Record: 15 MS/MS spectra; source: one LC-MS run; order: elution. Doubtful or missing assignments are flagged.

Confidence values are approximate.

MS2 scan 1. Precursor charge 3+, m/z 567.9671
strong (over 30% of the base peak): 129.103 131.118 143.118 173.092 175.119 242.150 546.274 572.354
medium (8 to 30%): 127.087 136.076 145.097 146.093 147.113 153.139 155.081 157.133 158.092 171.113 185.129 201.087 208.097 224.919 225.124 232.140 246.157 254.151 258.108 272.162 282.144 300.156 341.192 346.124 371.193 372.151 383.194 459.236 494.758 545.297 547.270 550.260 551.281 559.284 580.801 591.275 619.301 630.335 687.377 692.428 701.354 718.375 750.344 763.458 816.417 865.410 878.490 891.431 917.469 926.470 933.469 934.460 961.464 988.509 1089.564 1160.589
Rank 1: LQEAVATATEDPTKAR at M+1, probability 0.99
Modifications: none
Share of listed intensity explained: 43%
Measured neutral mass: 1700.879 Da (M+1 peak)
Annotated peaks: 158.092 -> y1-NH3; 175.119 -> y1; 225.124 -> b2-NH3; 242.150 -> b2; 246.157 -> y2; 254.151 -> int VAT-H2O; 272.162 -> int VAT; 282.144 -> int EAV-H2O; 300.156 -> int EAV; 346.124 -> int TED; 371.193 -> b3; 459.236 -> y8++; 494.758 -> y9++; 572.354 -> y5; 580.801 -> y11++; 630.335 -> y12++; 687.377 -> y6; 816.417 -> y7; 917.469 -> y8; 988.509 -> y9; 1089.564 -> y10; 1160.589 -> y11

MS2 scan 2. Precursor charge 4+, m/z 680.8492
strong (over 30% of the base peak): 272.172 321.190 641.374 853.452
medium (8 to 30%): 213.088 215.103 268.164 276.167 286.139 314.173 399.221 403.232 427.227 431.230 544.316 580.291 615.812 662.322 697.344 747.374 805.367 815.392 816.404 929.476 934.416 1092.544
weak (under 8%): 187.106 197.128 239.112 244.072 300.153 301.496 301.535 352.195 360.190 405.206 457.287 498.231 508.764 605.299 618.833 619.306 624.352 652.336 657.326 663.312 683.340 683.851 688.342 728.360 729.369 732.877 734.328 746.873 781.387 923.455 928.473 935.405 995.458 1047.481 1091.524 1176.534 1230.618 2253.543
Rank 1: VDALVTGHTHQAYVC[+57.0215]TIPDPSGKPR at M+1, probability 0.99
Modifications: carbamidomethylation on C15
Share of listed intensity explained: 60%
From protein: Bifunctional metallophosphatase/5'-nucleotidase (OGH68_16945, A0ABY6I8I0)
Location: 307-331
Measured neutral mass: 2719.368 Da (M+1 peak)
Annotated peaks: 187.106 -> a2; 213.088 -> int PD; 215.103 -> b2; 239.112 -> int HT; 272.172 -> y2; 286.139 -> b3; 300.153 -> int DAL; 321.190 -> y6++; 399.221 -> b4; 427.227 -> y8++; 457.287 -> y4; 544.316 -> y5; 580.291 -> b11++; 605.299 -> y11-H2O++; 615.812 -> b12++; 624.352 -> y6-NH3; 641.374 -> y6; 688.342 -> b13-H2O++; 697.344 -> b13++; 746.873 -> b14++; 747.374 -> b14++ isotope; 853.452 -> y8; 1230.618 -> b12

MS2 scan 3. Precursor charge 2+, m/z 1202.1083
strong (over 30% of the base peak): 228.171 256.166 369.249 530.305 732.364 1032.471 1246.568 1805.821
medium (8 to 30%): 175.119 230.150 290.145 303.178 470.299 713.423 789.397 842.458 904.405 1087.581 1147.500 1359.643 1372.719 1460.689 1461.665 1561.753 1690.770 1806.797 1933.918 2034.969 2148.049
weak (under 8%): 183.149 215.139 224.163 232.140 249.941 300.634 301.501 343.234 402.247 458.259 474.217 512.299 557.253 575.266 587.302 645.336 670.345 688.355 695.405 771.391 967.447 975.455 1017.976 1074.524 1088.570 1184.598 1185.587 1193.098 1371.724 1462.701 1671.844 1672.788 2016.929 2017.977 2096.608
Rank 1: [+57.0215]-VVITKDETTIVDGAGDSDQVAGR, probability 0.70
Measured neutral mass: 2402.202 Da
Annotated peaks: 175.119 -> y1; 215.139 -> int IT; 228.171 -> a2; 230.150 -> int TK; 232.140 -> y2; 256.166 -> b2; 303.178 -> y3; 343.234 -> int ITK; 369.249 -> b3; 402.247 -> y4; 458.259 -> int ITKD; 470.299 -> b4; 474.217 -> int TKDE; 530.305 -> y5; 645.336 -> y6; 695.405 -> b6-H2O; 713.423 -> b6; 732.364 -> y7; 842.458 -> b7; 904.405 -> y9; 967.447 -> y19++; 975.455 -> y10; 1017.976 -> y20++; 1032.471 -> y11; 1074.524 -> y21++; 1147.500 -> y12; 1193.098 -> precursor-H2O++; 1246.568 -> y13; 1359.643 -> y14; 1371.724 -> b12; 1372.719 -> b12 isotope; 1460.689 -> y15; 1561.753 -> y16; 1671.844 -> b16; 1672.788 -> y17-H2O; 1690.770 -> y17; 1805.821 -> y18; 1933.918 -> y19; 2016.929 -> y20-H2O; 2034.969 -> y20; 2148.049 -> y21

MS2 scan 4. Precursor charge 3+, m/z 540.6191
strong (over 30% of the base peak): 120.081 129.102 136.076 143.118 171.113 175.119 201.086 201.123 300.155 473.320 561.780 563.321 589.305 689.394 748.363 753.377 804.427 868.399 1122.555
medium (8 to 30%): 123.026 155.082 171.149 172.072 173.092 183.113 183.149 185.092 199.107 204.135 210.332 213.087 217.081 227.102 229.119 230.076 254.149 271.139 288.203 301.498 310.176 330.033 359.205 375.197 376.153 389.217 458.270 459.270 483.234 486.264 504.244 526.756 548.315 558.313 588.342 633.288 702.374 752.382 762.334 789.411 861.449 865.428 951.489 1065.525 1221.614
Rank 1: none found
Measured neutral mass: 1618.835 Da

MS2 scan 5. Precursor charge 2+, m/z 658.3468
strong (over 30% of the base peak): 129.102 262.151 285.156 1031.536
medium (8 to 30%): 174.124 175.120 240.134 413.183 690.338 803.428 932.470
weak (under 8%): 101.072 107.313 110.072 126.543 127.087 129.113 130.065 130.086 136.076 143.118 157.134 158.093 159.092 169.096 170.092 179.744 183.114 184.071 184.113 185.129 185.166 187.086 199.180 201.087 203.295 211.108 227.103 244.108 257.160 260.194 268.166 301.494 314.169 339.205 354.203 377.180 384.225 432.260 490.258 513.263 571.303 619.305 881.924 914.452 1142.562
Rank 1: [+57.0215]-VQVEIAEIDSR, probability 0.75
Measured neutral mass: 1314.679 Da
Annotated peaks: 101.072 -> imm(Q); 129.102 -> a1; 129.113 -> imm(R); 157.134 -> int IA-CO; 158.093 -> y1-NH3; 175.120 -> y1; 185.129 -> int IA; 201.087 -> int AE; 257.160 -> a2; 262.151 -> y2; 285.156 -> b2; 314.169 -> int EIA; 377.180 -> y3; 384.225 -> b3; 490.258 -> y4; 513.263 -> b4; 571.303 -> y10-H2O++; 619.305 -> y5; 690.338 -> y6; 803.428 -> y7; 914.452 -> y8-H2O; 932.470 -> y8; 1031.536 -> y9; 1142.562 -> y10-NH3

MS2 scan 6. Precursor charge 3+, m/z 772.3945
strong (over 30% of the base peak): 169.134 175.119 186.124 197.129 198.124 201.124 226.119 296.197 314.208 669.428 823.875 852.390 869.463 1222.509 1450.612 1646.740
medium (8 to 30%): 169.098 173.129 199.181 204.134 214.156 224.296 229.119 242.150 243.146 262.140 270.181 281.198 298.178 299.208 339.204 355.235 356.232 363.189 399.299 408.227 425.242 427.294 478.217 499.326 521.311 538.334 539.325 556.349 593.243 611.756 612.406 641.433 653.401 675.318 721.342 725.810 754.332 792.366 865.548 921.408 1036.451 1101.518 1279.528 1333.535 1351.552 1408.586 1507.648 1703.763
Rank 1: [+57.0215]-GKLSLIPVVEGEDEAKDDTDK, probability 0.40; or GK[+57.0215]LSLIPVVEGEDEAKDDTDK, probability 0.15
Positional isomers that this scan does not fully resolve.
Measured neutral mass: 2314.162 Da
Annotated peaks under the best match: 169.134 -> int PV-CO; 173.129 -> int LS-CO; 197.129 -> int PV; 201.124 -> int LS; 226.119 -> b2-NH3; 229.119 -> int VE; 243.146 -> b2; 262.140 -> y2; 296.197 -> int PVV; 314.208 -> int LSL; 339.204 -> b3-NH3; 356.232 -> b3; 363.189 -> y3; 425.242 -> b4-H2O; 427.294 -> int LSLI; 478.217 -> y4; 538.334 -> b5-H2O; 539.325 -> b5-NH3; 556.349 -> b5; 593.243 -> y5; 611.756 -> y11++; 641.433 -> a6; 669.428 -> b6; 721.342 -> y6; 725.810 -> y13++; 792.366 -> y7; 823.875 -> y15++; 865.548 -> b8; 921.408 -> y8; 1036.451 -> y9; 1222.509 -> y11; 1333.535 -> y12-H2O; 1351.552 -> y12; 1450.612 -> y13; 1646.740 -> y15

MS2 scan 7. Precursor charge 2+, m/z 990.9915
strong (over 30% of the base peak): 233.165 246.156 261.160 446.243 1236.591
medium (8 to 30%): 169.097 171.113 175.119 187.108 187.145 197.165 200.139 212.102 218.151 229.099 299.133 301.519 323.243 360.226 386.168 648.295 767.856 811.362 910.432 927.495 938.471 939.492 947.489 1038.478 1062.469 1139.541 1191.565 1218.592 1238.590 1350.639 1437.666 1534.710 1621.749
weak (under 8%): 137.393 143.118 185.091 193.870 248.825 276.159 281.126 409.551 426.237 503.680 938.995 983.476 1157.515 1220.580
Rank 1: LFVSPSNPTGAVYSEADAR, probability 0.99
Modifications: none
Share of listed intensity explained: 62%
Measured neutral mass: 1979.968 Da
Annotated peaks: 143.118 -> int AV-CO; 169.097 -> int VS-H2O; 171.113 -> int AV; 175.119 -> y1; 185.091 -> int SP; 187.108 -> int VS; 212.102 -> int NP; 233.165 -> a2; 246.156 -> y2; 261.160 -> b2; 360.226 -> b3; 386.168 -> int SPSN; 426.237 -> int PTGAV; 648.295 -> y6; 767.856 -> y15++; 811.362 -> y7; 910.432 -> y8; 983.476 -> b10-NH3; 1038.478 -> y10; 1139.541 -> y11; 1218.592 -> y12-H2O; 1236.591 -> y12; 1350.639 -> y13; 1437.666 -> y14; 1534.710 -> y15; 1621.749 -> y16

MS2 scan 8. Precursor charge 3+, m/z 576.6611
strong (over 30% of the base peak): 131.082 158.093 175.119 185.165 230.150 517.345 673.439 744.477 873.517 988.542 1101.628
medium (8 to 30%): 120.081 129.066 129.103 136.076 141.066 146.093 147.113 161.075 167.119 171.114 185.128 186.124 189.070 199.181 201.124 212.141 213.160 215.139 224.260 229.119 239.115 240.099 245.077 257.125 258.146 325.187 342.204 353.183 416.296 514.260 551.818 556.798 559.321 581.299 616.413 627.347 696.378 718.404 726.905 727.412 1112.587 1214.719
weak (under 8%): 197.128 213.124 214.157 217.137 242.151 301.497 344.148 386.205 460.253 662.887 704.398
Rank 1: [+57.0215]-TVQQILDEAGVTLKR, probability 0.70
Measured neutral mass: 1726.961 Da
Annotated peaks: 129.066 -> int AG; 131.082 -> a1; 158.093 -> y1-NH3; 175.119 -> y1; 197.128 -> int TL-H2O; 201.124 -> int VT; 214.157 -> int QI-CO; 215.139 -> int TL; 229.119 -> int LD; 230.150 -> a2; 242.151 -> int QI; 245.077 -> int DE; 257.125 -> int QQ; 258.146 -> b2; 342.204 -> int ILD; 386.205 -> b3; 416.296 -> y3; 514.260 -> b4; 517.345 -> y4; 616.413 -> y5; 627.347 -> b5; 662.887 -> y12-H2O++; 673.439 -> y6; 726.905 -> y13-H2O++; 727.412 -> y13-NH3++; 744.477 -> y7; 873.517 -> y8; 988.542 -> y9; 1101.628 -> y10; 1214.719 -> y11

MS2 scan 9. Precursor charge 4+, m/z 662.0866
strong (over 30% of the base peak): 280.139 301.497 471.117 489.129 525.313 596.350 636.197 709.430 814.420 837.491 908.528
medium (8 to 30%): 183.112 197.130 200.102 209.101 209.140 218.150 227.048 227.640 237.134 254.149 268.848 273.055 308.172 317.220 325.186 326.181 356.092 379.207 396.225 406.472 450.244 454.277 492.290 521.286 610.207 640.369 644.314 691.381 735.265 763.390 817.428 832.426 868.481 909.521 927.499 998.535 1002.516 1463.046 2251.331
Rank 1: C[+39.9949]ETDFVAKGDKFQAVAGALAEHVAK, probability 0.40
Measured neutral mass: 2644.317 Da
Annotated peaks: 200.102 -> int AGA; 218.150 -> y2; 227.640 -> y4++; 273.055 -> b2; 308.172 -> int HVA; 317.220 -> y3; 356.092 -> b3-H2O; 454.277 -> y4; 471.117 -> b4-H2O; 489.129 -> b4; 636.197 -> b5; 735.265 -> b6

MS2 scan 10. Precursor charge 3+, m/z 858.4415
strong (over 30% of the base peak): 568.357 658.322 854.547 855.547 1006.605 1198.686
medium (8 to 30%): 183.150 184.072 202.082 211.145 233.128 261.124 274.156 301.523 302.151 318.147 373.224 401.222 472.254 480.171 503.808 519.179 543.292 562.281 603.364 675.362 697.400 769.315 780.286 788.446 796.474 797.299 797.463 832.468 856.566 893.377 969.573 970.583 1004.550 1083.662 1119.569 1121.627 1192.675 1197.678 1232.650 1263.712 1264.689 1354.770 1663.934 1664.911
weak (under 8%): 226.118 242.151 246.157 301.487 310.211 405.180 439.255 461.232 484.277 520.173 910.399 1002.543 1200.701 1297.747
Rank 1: [+57.0215]-SGYDGPYLPGFVAADPIVEPPAKR, probability 0.35
Measured neutral mass: 2572.303 Da
Annotated peaks: 184.072 -> b2-H2O; 202.082 -> b2; 242.151 -> int VAA; 302.151 -> int PGF; 310.211 -> int PIV; 318.147 -> int GPY; 401.222 -> int PGFV; 439.255 -> int PIVE; 472.254 -> int PGFVA; 480.171 -> b4; 503.808 -> y9++; 519.179 -> b5-H2O; 543.292 -> int PGFVAA; 568.357 -> y5; 697.400 -> y6; 769.315 -> a7; 796.474 -> y7; 797.299 -> b7; 832.468 -> y16++; 910.399 -> b8; 1006.605 -> y9; 1121.627 -> y10; 1192.675 -> y11; 1263.712 -> y12; 1663.934 -> y16

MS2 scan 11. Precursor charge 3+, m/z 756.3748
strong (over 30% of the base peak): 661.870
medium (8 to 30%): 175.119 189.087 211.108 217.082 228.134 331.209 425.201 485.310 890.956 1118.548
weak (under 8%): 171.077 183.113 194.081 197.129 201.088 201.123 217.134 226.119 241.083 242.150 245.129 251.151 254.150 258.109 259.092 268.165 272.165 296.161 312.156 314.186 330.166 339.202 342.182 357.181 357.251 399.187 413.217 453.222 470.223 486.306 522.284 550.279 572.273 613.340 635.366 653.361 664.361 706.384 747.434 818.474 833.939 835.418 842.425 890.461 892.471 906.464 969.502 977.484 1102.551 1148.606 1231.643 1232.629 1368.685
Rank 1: VQEEPPFAHLPDAEFLDGVR at M+1, probability 0.90
Modifications: none
Share of listed intensity explained: 35%
Measured neutral mass: 2266.103 Da (M+1 peak)
Annotated peaks: 175.119 -> y1; 211.108 -> b2-NH3; 228.134 -> b2; 314.186 -> y3-NH3; 331.209 -> y3; 342.182 -> int PPF; 357.181 -> b3; 413.217 -> int PPFA; 453.222 -> int PFAH; 550.279 -> int PPFAH; 706.384 -> y6; 835.418 -> y7; 842.425 -> y15++; 890.956 -> y16++; 906.464 -> y8; 1118.548 -> y10; 1231.643 -> y11; 1368.685 -> y12

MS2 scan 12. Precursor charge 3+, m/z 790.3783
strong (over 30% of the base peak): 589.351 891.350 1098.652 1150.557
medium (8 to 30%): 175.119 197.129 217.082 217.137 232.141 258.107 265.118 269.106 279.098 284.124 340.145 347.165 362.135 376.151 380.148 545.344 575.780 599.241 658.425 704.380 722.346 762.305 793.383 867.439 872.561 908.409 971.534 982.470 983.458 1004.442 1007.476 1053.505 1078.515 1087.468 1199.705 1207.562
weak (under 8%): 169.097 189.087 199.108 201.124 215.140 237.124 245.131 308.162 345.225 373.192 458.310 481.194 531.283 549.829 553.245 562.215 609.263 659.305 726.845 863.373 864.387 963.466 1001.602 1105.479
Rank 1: MHAMQYEITLPADYDMGIIR at M+1, probability 0.99
Modifications: none
Share of listed intensity explained: 47%
Measured neutral mass: 2368.113 Da (M+1 peak)
Annotated peaks: 169.097 -> int PA; 175.119 -> y1; 197.129 -> int IT-H2O; 215.140 -> int IT; 269.106 -> b2; 279.098 -> int DY; 284.124 -> int PAD; 340.145 -> b3; 458.310 -> y4; 553.245 -> b9++; 562.215 -> int PADYD; 575.780 -> y10++; 589.351 -> y5; 599.241 -> b5; 704.380 -> y6; 762.305 -> b6; 867.439 -> y7; 891.350 -> b7; 982.470 -> y8; 1004.442 -> b8; 1053.505 -> y9; 1087.468 -> b9-H2O; 1105.479 -> b9; 1150.557 -> y10

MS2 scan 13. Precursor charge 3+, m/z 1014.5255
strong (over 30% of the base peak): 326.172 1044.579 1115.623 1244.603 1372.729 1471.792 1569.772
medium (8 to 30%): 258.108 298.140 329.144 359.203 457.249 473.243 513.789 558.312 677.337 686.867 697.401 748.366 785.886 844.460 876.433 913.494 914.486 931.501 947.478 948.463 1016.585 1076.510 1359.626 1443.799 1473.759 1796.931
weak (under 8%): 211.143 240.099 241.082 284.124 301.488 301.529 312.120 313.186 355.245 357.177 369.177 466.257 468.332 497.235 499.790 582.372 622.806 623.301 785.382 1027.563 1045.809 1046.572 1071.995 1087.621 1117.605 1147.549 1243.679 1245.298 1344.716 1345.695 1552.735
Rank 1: RVVLNDFSLAQEVPLDPAEAQAGFNPSR at M+1, probability 0.99
Modifications: none
Share of listed intensity explained: 91%
Measured neutral mass: 3040.555 Da (M+1 peak)
Annotated peaks: 211.143 -> int PL; 240.099 -> int QE-H2O; 258.108 -> int QE; 284.124 -> int DPA; 298.140 -> int PAE; 313.186 -> int LAQ; 326.172 -> int EVP; 329.144 -> int AQE; 355.245 -> b3; 357.177 -> int QEV; 359.203 -> y3; 369.177 -> int PAEA; 457.249 -> b8-H2O++; 466.257 -> b8++; 468.332 -> b4; 473.243 -> y4; 497.235 -> int PAEAQ; 513.789 -> b9-H2O++; 558.312 -> b10++; 582.372 -> b5; 622.806 -> y12++; 623.301 -> int PLDPAE; 677.337 -> y6; 686.867 -> b12++; 697.401 -> b6; 748.366 -> y7; 785.382 -> y15++; 785.886 -> y15++ isotope; 844.460 -> b7; 876.433 -> y8; 913.494 -> b8-H2O; 914.486 -> b8-NH3; 931.501 -> b8; 947.478 -> y9; 1016.585 -> a9; 1027.563 -> b9-NH3; 1044.579 -> b9; 1076.510 -> y10; 1087.621 -> a10; 1115.623 -> b10; 1147.549 -> y11; 1243.679 -> b11; 1244.603 -> y12; 1359.626 -> y13; 1372.729 -> b12; 1443.799 -> a13; 1471.792 -> b13; 1552.735 -> y15-NH3; 1569.772 -> y15; 1796.931 -> b16

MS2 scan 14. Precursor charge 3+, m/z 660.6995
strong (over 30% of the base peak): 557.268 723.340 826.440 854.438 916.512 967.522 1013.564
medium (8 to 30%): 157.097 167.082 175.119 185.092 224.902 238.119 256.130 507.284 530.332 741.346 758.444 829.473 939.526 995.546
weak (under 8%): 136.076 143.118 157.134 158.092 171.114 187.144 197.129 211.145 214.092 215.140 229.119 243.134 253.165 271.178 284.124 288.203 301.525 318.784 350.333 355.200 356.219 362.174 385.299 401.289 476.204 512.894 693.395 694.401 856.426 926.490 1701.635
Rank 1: [+57.0215]-LRDDPSLLPSAVEELLR, probability 0.85
Modifications: carbamidomethylation on the N-terminus
Share of listed intensity explained: 86%
From protein: Putative cytochrome P450 (cyp0908, Q70AR6)
Location: 269-285
Measured neutral mass: 1979.077 Da
Annotated peaks: 143.118 -> a1; 157.097 -> int PS-CO; 158.092 -> y1-NH3; 167.082 -> int PS-H2O; 171.114 -> b1; 175.119 -> y1; 185.092 -> int PS; 211.145 -> int LP; 215.140 -> int EL-CO; 229.119 -> int VE; 238.119 -> int PSA-H2O; 243.134 -> int EL; 256.130 -> int PSA; 271.178 -> y2-NH3; 288.203 -> y2; 355.200 -> int PSAV; 356.219 -> int ELL; 362.174 -> b6-H2O++; 401.289 -> y3; 507.284 -> y9++; 530.332 -> y4; 557.268 -> b4; 723.340 -> b6-H2O; 741.346 -> b6; 758.444 -> y6; 826.440 -> a7; 829.473 -> y7; 854.438 -> b7; 916.512 -> y8; 939.526 -> a8; 967.522 -> b8; 995.546 -> y9-H2O; 1013.564 -> y9

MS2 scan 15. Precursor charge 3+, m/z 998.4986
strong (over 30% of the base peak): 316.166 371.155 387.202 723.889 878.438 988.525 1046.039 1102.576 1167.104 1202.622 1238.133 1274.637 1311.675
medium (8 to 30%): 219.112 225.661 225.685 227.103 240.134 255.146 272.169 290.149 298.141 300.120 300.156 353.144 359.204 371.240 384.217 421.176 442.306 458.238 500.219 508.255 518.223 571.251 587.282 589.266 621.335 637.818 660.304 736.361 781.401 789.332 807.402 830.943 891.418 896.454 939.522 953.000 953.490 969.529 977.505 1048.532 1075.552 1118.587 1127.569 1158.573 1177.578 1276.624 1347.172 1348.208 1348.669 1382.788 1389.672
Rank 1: SDPAFAAELDALMVDYTGRPSALTEVPR at M+1, probability 0.99
Modifications: none
Share of listed intensity explained: 67%
From protein: Tryptophan synthase beta chain (trpB, A0ABY6I3M5)
Location: 49-76
Measured neutral mass: 2992.474 Da (M+1 peak)
Annotated peaks: 219.112 -> int AF; 255.146 -> y2-NH3; 272.169 -> y2; 290.149 -> int AFA; 300.120 -> b3; 300.156 -> int LDA; 316.166 -> int PAF; 353.144 -> b4-H2O; 371.155 -> b4; 371.240 -> y3; 384.217 -> y7-H2O++; 387.202 -> int PAFA; 458.238 -> int PAFAA; 500.219 -> b5-H2O; 518.223 -> b5; 571.251 -> b6-H2O; 587.282 -> int PAFAAE; 589.266 -> b6; 660.304 -> b7; 723.889 -> y13++; 781.401 -> y14++; 789.332 -> b8; 830.943 -> y15++; 896.454 -> y16++; 953.000 -> y17++; 969.529 -> y9; 988.525 -> y18++; 1046.039 -> y19++; 1102.576 -> y20++; 1158.573 -> y21-NH3++; 1167.104 -> y21++; 1202.622 -> y22++; 1238.133 -> y23++; 1311.675 -> y24++; 1347.172 -> y25++

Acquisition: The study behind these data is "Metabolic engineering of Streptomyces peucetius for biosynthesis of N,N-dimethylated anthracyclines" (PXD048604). Sample: Streptomyces peucetius subsp. caesius. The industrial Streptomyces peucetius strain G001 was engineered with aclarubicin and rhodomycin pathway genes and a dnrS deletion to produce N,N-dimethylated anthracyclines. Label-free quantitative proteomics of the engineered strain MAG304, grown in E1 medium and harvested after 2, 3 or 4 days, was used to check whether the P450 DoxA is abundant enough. The proteins had been digested by trypsin. For these measurements the instrument was Q Exactive HF and fragmentation was done by HCD.